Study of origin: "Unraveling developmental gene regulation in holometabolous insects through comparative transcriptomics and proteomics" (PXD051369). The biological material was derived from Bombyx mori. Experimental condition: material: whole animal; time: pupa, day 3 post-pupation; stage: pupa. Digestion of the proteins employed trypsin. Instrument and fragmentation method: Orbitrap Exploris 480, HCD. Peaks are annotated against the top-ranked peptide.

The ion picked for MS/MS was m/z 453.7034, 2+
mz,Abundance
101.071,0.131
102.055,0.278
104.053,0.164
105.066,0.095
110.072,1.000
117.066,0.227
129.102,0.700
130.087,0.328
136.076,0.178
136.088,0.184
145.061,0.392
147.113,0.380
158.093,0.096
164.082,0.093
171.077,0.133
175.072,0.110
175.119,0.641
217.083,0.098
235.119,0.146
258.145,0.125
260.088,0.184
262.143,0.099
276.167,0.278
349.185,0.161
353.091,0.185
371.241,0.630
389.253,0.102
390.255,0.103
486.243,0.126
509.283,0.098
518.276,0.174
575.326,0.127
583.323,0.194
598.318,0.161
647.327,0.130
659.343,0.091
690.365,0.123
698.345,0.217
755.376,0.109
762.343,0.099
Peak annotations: 175.119 -> y1 +R | 371.241 -> y3 +PV | 518.276 -> y4 +M(+15.99) | 762.343 -> y6 +DE | 145.061 -> b2 +SG | 260.088 -> b3 +D | 158.093 -> y1-NH3 | 583.323 -> y5-CH4SO | 698.345 -> y6-CH4SO | 117.066 -> a2 | 102.055 -> imm. E | 104.053 -> imm. M
Candidate sequences:
  SGDEM(+15.99)PVR, probability 99%
Chemical formula: C35H59N11O15S
Theoretical neutral mass: 905.3913 Da
Precursor mass error: +1.1 ppm
Matched intensity: 37%
Cleavages seen: 5 of 7
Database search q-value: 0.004
Measured neutral mass: 905.392 Da
Peptide ends: one end was not made by the enzyme